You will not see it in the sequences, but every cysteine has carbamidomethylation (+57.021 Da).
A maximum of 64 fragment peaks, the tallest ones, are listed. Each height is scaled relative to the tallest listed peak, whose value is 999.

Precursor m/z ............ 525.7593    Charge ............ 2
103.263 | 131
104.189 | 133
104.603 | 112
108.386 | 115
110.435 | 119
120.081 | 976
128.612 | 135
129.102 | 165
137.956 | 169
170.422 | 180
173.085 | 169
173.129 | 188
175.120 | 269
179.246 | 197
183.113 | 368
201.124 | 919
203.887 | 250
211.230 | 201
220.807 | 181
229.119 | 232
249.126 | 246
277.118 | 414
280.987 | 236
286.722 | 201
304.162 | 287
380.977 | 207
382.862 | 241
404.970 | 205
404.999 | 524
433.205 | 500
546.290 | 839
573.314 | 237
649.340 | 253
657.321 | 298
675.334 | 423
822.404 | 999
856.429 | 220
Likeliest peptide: EVFEIEER
P(correct): 99%
Molecular formula: C46H71N11O17; Explained intensity: 55%; Bond coverage: 6 of 7; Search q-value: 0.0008; Source protein: HECT-type E3 ubiquitin transferase (PBANKA_0704500, A0A509AID3); Location: 3380-3387; Taxon: Plasmodium berghei
Peak identities:
175.12	y1
304.16	y2
433.21	y3
546.29	y4
675.33	y5
822.40	y6
229.12	b2
657.32	y5-H2O
201.12	a2
249.13	int(FE-CO)
277.12	int(FE)
120.08	immonium F

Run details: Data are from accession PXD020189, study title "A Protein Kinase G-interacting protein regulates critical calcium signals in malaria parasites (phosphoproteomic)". Organism of origin: Plasmodium berghei ANKA. The sample: strain: ANKA. Proteins were digested with trypsin. The peptides were measured on Orbitrap Fusion Lumos.